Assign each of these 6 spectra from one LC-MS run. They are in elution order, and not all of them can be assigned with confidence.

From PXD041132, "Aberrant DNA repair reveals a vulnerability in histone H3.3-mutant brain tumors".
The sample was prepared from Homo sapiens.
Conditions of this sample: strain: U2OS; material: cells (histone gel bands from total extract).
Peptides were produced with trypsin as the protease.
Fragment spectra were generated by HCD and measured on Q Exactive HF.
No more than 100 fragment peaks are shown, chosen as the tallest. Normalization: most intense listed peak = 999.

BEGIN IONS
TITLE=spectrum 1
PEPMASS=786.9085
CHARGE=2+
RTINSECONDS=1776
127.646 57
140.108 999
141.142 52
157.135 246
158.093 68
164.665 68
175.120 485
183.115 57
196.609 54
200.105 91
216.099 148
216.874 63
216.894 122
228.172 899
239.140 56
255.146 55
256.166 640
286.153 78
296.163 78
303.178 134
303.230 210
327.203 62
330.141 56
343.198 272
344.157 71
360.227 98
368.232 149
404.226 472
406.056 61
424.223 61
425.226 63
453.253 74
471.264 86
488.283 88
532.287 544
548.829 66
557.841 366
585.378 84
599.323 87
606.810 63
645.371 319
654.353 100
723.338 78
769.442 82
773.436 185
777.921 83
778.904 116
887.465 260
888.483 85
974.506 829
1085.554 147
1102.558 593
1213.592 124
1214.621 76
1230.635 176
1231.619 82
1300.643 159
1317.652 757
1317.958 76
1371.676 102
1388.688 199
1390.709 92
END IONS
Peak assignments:
a1	157.14
y1-NH3	158.09
y1	175.12
int. SQ	216.10
a2	228.17
b2-NH3	239.14
b2	256.17
y2-NH3	286.15
y2	303.18
int. QSN	330.14
b3	343.20
int. SQQ	344.16
y3	404.23
b4-H2O	453.25
b4	471.26
y4	532.29
b5	599.32
y10-H2O^2	606.81
y5	645.37
y6	773.44
y7	887.47
y8	974.51
y9-NH3	1085.55
y9	1102.56
y10-NH3	1213.59
y10	1230.64
y11-NH3	1300.64
y11	1317.65
y12-NH3	1371.68
y12	1388.69
ID: (prop)-KASQQSNQIQTQR 55% / K(prop)ASQQSNQIQTQR 35%
Positional isomers that this scan does not fully resolve.
Protein: CTD small phosphatase-like protein 2 (CTDSPL2, Q05D32)

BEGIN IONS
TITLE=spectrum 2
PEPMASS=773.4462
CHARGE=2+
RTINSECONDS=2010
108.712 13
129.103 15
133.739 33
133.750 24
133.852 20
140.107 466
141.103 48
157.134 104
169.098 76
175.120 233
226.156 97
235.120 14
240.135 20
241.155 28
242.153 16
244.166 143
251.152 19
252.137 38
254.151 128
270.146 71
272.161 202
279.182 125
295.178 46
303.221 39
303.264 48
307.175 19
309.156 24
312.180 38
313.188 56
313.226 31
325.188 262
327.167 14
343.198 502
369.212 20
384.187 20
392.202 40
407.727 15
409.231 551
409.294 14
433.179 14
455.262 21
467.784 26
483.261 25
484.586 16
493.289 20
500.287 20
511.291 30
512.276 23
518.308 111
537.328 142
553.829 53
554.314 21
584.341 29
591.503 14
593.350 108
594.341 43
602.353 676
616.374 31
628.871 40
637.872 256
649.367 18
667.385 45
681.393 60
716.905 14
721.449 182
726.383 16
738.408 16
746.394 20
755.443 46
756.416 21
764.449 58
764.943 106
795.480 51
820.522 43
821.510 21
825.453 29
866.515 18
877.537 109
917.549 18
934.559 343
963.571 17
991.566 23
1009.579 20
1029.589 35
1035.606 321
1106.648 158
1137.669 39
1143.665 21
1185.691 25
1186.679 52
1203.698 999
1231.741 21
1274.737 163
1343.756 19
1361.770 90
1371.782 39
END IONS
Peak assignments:
int. AP-CO	141.10
a1	157.13
int. AP	169.10
y1	175.12
int. KP	226.16
int. PH	235.12
int. APA	240.14
a2	244.17
int. PAT-H2O	252.14
b2-H2O	254.15
int. PAT	270.15
b2	272.16
y2	312.18
int. K(prop)K	313.23
b3-H2O	325.19
int. SAPA	327.17
b3	343.20
int. PATGG	384.19
y3-NH3	392.20
y3	409.23
y8^2	467.78
int. PATGGV	483.26
b5	511.29
y9^2	518.31
y4	537.33
y10^2	553.83
y11-H2O^2	593.35
y11^2	602.35
y12-H2O^2	628.87
y12^2	637.87
y13^2	681.39
y5	721.45
b8	726.38
precursor-H2O^2	764.45
precursor-NH3^2	764.94
y6	820.52
b9	825.45
y7	877.54
y8	934.56
b10-H2O	991.57
b10	1009.58
y9	1035.61
y10	1106.65
b11	1137.67
y11-H2O	1185.69
y11-NH3	1186.68
y11	1203.70
y12	1274.74
y13-H2O	1343.76
y13	1361.77
b13	1371.78
ID: K(prop)SAPATGGVK(prop)KPHR 50% / (prop)-KSAPATGGVK(prop)KPHR 30% / K(prop)SAPATGGVKK(prop)PHR 10%
Positional isomers that this scan does not fully resolve.

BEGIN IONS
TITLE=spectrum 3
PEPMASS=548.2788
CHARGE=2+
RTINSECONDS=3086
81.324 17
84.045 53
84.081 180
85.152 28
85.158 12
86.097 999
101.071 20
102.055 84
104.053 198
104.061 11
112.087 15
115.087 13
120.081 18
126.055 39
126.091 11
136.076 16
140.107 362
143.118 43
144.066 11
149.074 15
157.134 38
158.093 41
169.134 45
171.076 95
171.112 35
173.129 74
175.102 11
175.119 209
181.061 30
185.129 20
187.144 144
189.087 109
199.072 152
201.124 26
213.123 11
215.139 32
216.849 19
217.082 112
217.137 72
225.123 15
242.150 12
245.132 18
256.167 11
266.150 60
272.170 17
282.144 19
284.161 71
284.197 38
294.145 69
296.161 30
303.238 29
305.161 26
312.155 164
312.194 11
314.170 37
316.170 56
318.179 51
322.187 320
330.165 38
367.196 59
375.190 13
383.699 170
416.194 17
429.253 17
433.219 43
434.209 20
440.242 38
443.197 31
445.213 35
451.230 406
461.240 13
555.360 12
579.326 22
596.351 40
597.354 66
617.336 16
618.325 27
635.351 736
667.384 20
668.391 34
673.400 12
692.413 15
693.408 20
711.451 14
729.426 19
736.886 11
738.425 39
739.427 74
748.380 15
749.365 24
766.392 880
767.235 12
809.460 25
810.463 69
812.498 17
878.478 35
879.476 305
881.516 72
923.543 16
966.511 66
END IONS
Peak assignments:
imm E-H2O	84.05
imm L/I	86.10
a1	102.06
imm M	104.05
imm R-NH3	112.09
imm F	120.08
y1-NH3	158.09
int. SI-CO	173.13
y1	175.12
a2	189.09
b2-H2O	199.07
int. SI	201.12
b2	217.08
int. IM-CO	217.14
int. IM	245.13
int. K(prop)E-H2O	296.16
y2-NH3	305.16
b3-H2O	312.16
int. K(prop)E	314.17
int. MK(prop)	316.17
y4^2	318.18
y2	322.19
b3	330.17
y5-NH3^2	375.19
y5^2	383.70
int. IMK(prop)	429.25
y3-H2O	433.22
y6^2	440.24
b4-H2O	443.20
int. MK(prop)E	445.21
y3	451.23
int. K(prop)EF	461.24
y4-H2O	617.34
y4-NH3	618.33
y4	635.35
y5-H2O	748.38
y5-NH3	749.37
y5	766.39
y6	879.48
y7	966.51
ID: ESIMK(prop)EFR 90%
Elemental formula: C48H78N12O15S | Bonds covered: 7 of 7 | Protein: Eukaryotic initiation factor 4A-III (EIF4A3, P38919) | Residues the ladder does not order: none

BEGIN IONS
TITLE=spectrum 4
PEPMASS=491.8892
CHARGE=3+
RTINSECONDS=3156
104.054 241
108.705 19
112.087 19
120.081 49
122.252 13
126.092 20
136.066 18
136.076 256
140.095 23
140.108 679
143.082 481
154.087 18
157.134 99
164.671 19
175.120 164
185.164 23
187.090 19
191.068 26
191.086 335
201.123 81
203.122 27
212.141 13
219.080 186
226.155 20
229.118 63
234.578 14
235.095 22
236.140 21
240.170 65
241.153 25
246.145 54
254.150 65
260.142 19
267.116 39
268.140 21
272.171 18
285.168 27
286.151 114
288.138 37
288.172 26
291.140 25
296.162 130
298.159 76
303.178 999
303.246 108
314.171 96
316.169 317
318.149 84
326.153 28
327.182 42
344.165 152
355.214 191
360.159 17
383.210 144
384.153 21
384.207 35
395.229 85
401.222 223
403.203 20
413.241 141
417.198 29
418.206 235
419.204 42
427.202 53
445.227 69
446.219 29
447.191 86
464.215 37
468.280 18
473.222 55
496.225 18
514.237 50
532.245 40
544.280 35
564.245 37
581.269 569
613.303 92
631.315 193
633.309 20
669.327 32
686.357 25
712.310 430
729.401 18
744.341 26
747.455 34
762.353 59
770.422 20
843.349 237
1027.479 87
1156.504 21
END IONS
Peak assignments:
imm M	104.05
imm R-NH3	112.09
imm Y	136.08
y1	175.12
a2	191.09
int. VE-CO	201.12
b2	219.08
int. VE	229.12
y2-H2O	285.17
y2-NH3	286.15
int. K(prop)M-CO	288.17
y4^2	291.14
int. EK(prop)-H2O	296.16
y2	303.18
int. EK(prop)	314.17
int. K(prop)M	316.17
b3	318.15
int. MVE	360.16
int. VEK(prop)-H2O	395.23
int. VEK(prop)	413.24
y3	418.21
b4	447.19
y7^2	514.24
int. MVEK(prop)	544.28
y4-NH3	564.25
y4	581.27
b5-H2O	613.30
b5	631.32
y5	712.31
b6-H2O	744.34
b6	762.35
y6	843.35
y7	1027.48
y8	1156.50
ID: SMVEK(prop)MMYDQR 90%
Elemental formula: C61H100N16O20S3 | Bonds covered: 9 of 10 | Protein: Nuclear migration protein nudC (NUDC, Q9Y266) | Residues the ladder does not order: S1-M2

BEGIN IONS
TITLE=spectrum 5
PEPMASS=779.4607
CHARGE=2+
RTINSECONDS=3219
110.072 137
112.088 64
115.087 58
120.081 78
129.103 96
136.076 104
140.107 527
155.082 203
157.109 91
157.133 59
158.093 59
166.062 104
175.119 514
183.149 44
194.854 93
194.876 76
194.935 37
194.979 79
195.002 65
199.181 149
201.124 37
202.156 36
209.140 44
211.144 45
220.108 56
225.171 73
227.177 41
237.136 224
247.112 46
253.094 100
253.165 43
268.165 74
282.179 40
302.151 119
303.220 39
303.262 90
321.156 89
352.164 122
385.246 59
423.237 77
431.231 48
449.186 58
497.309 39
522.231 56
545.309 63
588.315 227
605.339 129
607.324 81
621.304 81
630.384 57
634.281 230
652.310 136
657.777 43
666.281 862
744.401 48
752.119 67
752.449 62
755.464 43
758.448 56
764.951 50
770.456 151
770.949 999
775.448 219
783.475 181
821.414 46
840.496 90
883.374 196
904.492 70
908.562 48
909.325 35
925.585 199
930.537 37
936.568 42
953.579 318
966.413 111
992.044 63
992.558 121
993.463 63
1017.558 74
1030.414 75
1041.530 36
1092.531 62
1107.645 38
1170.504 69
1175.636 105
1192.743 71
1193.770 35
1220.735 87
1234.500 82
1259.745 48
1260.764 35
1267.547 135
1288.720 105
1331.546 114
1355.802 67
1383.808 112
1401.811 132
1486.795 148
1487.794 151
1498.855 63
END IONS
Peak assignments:
imm R-NH3	112.09
imm Y	136.08
y1-H2O	157.11
y1-NH3	158.09
y1	175.12
b2-NH3	253.17
int. GIP	268.17
y2-NH3	321.16
int. ISK(prop)	385.25
int. PGLY	431.23
y5	605.34
precursor-H2O^2	770.46
precursor-NH3^2	770.95
y7	775.45
b6	783.48
b7	840.50
y8	904.49
a8	925.59
b8	953.58
b10	1107.65
y10	1175.64
a11	1192.74
b11	1220.74
y11	1288.72
a12	1355.80
b12	1383.81
y12	1401.81
ID: RIISK(prop)EGIPGLYR 90%
Elemental formula: C71H120N20O19 | Bonds covered: 10 of 12 | Protein: Mitochondrial adenyl nucleotide antiporter SLC25A24 (SLC25A24, Q6NUK1) | Residues the ladder does not order: S4-K5, P9-G10

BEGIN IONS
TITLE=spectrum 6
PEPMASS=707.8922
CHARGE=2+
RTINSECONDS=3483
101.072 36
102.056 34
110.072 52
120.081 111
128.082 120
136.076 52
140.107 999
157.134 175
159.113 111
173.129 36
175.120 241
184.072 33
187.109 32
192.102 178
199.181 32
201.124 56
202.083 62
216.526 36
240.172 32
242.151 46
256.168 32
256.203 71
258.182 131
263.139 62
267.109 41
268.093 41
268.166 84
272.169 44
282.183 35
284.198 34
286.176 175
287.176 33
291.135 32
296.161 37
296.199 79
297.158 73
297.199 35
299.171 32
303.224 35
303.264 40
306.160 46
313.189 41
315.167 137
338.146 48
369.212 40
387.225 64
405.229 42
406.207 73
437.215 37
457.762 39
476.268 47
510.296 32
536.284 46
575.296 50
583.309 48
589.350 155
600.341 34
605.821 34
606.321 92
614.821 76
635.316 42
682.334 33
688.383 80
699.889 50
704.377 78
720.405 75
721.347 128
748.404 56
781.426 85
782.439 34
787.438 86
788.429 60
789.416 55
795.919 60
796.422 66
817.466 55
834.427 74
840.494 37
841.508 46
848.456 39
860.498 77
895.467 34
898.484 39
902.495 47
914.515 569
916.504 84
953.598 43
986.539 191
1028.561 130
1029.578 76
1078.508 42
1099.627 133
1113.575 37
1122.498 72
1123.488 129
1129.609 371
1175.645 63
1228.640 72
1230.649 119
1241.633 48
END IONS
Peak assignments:
a1	157.13
y1	175.12
a2	258.18
b2-H2O	268.17
int. LAV	284.20
b2	286.18
y2	306.16
b3-H2O	369.21
b3	387.23
y3	405.23
y8^2	457.76
y4	476.27
int. PLDLA	510.30
y5	589.35
y6	704.38
y7	817.47
y8	914.52
y9	1028.56
y10	1129.61
y11	1230.65
ID: K(prop)TTNPLDLAVMR 90%
Elemental formula: C61H107N17O19S | Bonds covered: 11 of 11 | Protein: Bromodomain adjacent to zinc finger domain protein 2A (BAZ2A, Q9UIF9) | Residues the ladder does not order: none